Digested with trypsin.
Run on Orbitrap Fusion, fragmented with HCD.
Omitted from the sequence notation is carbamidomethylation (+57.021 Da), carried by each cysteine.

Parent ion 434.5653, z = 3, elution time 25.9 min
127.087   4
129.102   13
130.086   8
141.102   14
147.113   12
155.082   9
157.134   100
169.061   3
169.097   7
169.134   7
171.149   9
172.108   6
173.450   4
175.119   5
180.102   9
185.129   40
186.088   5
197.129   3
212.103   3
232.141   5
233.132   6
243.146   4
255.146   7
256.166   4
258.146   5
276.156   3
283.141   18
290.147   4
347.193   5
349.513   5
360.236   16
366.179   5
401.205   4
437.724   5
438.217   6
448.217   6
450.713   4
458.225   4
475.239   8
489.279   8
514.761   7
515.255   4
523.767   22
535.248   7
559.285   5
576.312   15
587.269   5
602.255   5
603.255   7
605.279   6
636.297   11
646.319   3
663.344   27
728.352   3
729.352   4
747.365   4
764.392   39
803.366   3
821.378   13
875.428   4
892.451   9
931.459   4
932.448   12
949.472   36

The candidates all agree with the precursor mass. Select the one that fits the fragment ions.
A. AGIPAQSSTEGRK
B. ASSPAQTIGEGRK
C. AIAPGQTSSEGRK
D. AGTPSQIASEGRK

C (AIAPGQTSSEGRK). The counts of b and y ions that match are 5 for A, 3 for B, 13 for C and 4 for D.

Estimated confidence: confident
Assignments: 157.134 a2 | 185.129 b2 | 764.392 y7 | 949.472 y9 | 663.344 y6 | 523.767 y10 2+ | 283.141 int(PGQ) | 360.236 y3 | 576.312 y5 | 141.102 int(AP-CO) | 129.102 y1-H2O | 147.113 y1 | 932.448 y9-NH3 | 892.451 y8 | 155.082 int(PG) | 489.279 y4 | 475.239 y9 2+ | 130.086 y1-NH3 | 169.097 int(AP) | 514.761 y10-H2O 2+ | 438.217 y8-NH3 2+ | 172.108 y3-NH3 2+ | 559.285 y11 2+ | 186.088 int(GQ) | 349.513 y10 3+ | 437.724 y8-H2O 2+ | 515.255 y10-NH3 2+ | 127.087 int(PG-CO) | 747.365 y7-NH3 | 875.428 y8-NH3 | 256.166 b3 | 931.459 y9-H2O | 646.319 y6-NH3